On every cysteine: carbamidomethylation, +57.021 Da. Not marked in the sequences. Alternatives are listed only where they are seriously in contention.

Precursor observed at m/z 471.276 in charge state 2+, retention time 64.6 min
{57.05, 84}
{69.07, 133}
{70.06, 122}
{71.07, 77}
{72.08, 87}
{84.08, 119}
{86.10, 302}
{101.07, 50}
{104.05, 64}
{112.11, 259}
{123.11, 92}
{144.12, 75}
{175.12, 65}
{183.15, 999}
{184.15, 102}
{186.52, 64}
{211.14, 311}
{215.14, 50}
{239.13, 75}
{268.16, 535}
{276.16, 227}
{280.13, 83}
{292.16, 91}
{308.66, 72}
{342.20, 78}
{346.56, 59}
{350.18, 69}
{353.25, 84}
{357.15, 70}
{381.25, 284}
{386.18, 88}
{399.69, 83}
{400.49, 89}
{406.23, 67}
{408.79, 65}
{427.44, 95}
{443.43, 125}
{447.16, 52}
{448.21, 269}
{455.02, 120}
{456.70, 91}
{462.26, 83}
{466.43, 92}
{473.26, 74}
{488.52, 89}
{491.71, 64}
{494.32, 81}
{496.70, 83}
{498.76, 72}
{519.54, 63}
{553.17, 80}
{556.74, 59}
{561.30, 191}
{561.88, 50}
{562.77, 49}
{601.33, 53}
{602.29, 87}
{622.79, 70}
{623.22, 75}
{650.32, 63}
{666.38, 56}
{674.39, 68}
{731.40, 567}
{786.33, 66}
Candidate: [Delta:H(2)C(2)]-ALGLLGDTR (0.85); other (0.15)
Calculated monoisotopic mass: 940.5342 Da; Matched intensity: 51%; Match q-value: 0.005; Source protein: HEAT repeat domain-containing protein (HFX_1018, I3R3C6); Protein's organism: Haloferax mediterranei; Observed mass: 940.537 Da
Assignments: y1 at 175.12 | y2 at 276.16 | y4 at 448.21 | y5 at 561.30 | y6 at 674.39 | y7 at 731.40 | b2 at 211.14 | b3 at 268.16 | b4 at 381.25 | b5 at 494.32 | b7 at 666.38 | a1 at 70.06 | a2 at 183.15 | parent-H2O 2+ at 462.26 | immonium L/I at 86.10

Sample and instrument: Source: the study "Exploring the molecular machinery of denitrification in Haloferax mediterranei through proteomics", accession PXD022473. The analysed material came from Haloferax mediterranei ATCC 33500. Sample details: strain: R-4 (ATCC 33500); material: membrane fraction (detergent micelles); genotype: wild type; treatment: anaerobic with 50 mM nitrate (denitrifying); time: 6 days anaerobic incubation; medium: 20% salt water with 0.5% yeast extract; extract: Triton X-100 solubilised membrane proteins; method: reversed-phase peptide LC, positive ESI QTOF, Auto MS/MS. Enzyme used for proteolysis: trypsin. The method of fragmentation was CID.